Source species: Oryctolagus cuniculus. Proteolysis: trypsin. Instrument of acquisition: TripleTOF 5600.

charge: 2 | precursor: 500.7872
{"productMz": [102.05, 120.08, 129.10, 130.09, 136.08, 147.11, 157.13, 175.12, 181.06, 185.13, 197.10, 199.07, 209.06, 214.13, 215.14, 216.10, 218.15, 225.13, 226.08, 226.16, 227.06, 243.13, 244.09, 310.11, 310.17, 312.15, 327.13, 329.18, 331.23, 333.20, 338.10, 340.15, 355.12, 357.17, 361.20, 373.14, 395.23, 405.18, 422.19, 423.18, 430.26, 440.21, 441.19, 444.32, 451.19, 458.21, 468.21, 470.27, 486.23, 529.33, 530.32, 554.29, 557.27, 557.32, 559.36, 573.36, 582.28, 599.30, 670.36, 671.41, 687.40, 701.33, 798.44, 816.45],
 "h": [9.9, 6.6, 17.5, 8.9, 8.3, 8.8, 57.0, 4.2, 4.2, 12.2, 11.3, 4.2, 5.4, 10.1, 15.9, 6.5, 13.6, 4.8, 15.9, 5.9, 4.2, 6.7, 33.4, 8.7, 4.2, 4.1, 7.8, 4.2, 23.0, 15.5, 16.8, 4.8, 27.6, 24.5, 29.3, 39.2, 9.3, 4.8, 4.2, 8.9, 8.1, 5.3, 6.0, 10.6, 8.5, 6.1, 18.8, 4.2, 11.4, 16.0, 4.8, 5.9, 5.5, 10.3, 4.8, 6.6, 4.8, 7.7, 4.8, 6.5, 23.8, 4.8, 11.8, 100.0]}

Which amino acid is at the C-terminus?
K = lysine.

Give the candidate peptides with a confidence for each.
AIENELLAK
Certainty: confident

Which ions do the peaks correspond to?
  147.11 y1
  218.15 y2
  331.23 y3
  444.32 y4
  573.36 y5
  687.40 y6
  816.45 y7
  185.13 b2
  557.27 b5
  129.10 y1-H2O
  130.09 y1-NH3
  798.44 y7-H2O
  157.13 a2
  355.12 ENE-H2O internal
  357.17 IEN internal
  373.14 ENE internal
  102.05 immonium E

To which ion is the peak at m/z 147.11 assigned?
m/z 147.11, ion y1, the last residue (K), charge 1+.

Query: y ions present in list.
y1, y2, y3, y4, y5, y6 and y7.